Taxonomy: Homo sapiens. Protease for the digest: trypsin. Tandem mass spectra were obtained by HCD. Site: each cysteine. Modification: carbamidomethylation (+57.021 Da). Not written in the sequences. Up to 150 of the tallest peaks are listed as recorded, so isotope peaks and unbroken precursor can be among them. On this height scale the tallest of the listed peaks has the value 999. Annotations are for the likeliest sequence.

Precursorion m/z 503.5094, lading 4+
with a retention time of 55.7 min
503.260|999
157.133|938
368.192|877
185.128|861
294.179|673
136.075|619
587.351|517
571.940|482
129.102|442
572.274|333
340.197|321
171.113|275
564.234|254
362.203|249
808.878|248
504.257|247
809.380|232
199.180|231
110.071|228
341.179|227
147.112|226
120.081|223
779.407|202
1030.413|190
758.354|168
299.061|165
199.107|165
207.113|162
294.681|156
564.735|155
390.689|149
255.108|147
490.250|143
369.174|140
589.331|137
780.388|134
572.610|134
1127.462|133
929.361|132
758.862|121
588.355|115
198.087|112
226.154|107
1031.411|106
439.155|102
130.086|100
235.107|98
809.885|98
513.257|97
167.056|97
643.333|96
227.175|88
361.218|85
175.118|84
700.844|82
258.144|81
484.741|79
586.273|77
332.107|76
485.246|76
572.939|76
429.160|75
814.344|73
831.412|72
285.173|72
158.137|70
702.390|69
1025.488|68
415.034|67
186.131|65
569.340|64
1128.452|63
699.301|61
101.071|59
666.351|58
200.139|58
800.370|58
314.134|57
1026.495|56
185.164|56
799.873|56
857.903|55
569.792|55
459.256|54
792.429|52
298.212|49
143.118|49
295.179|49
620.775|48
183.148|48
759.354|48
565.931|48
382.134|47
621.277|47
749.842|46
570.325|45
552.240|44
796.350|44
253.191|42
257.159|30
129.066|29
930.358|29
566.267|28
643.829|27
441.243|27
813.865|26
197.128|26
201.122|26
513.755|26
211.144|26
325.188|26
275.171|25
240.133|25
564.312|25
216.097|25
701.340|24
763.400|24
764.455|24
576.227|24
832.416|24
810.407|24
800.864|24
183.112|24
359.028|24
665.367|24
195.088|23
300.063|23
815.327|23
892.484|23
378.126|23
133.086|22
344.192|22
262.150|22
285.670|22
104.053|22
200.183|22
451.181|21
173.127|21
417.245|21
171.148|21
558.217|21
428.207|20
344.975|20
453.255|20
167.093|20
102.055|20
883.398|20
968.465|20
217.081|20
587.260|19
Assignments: 147.112 y1 +K; 275.171 y2 +Q; 362.203 y3 +S; 587.351 y5 +PK; 294.179 y5^2; 831.412 y7 +ED; 484.741 y8^2 +H; 1025.488 y9 +G; 513.257 y9^2; 569.792 y10^2 +L; 643.333 y11^2 +F; 700.844 y12^2 +D; 758.354 y13^2 +D; 808.878 y14^2 +T; 571.940 y15^3 +P; 185.128 b2 +AL; 298.212 b3 +L; 129.102 y1-18; 130.086 y1-17; 257.159 y2-18; 258.144 y2-17; 344.192 y3-18; 569.340 y5-18; 570.325 y5-17; 285.173 y5-18^2; 749.842 y13-17^2; 799.873 y14-18^2; 157.133 a2; 143.118 int. LG-28; 167.093 int. GH-28; 171.113 int. LG; 183.148 int. LP-28; 195.088 int. GH; 198.087 int. SQ-18; 199.107 int. PT; 199.180 int. LL-28; 211.144 int. LP; 216.097 int. SQ; 217.081 int. TD; 226.154 int. PK; 227.175 int. LL; 314.134 int. PTD; 332.107 int. TDD; 341.179 int. DPK; 378.126 int. DDF; 382.134 int. HED; 429.160 int. PTDD; 439.155 int. GHED; 441.243 int. PKSQ; 576.227 int. PTDDF; 101.071 immonium Q; 102.055 immonium E; 110.071 immonium H; 120.081 immonium F; 158.137 a2 13C; 186.131 b2 13C; 200.183 int. LL-28 13C; 294.681 y5^2 13C; 485.246 y8^2 13C; 513.755 y9^2 13C; 572.274 y15^3 13C; 572.610 y15^3 13C2; 572.939 y15^3 13C3; 588.355 y5 13C; 643.829 y11^2 13C; 701.340 y12^2 13C; 758.862 y13^2 13C; 800.370 y14-18^2 13C; 809.380 y14^2 13C; 809.885 y14^2 13C2; 832.416 y7 13C; 1026.495 y9 13C
Top candidate: ALLPTDDFLGHEDPKSQK (high)
Modified residues: none
Precursor error: +1.3 ppm
Share of listed intensity explained: 57%
Source protein: Dynein axonemal heavy chain 1 (DNAH1, Q9P2D7)
Location: 280-297
Taxon: Homo sapiens
Precursor neutral mass: 2010.008 Da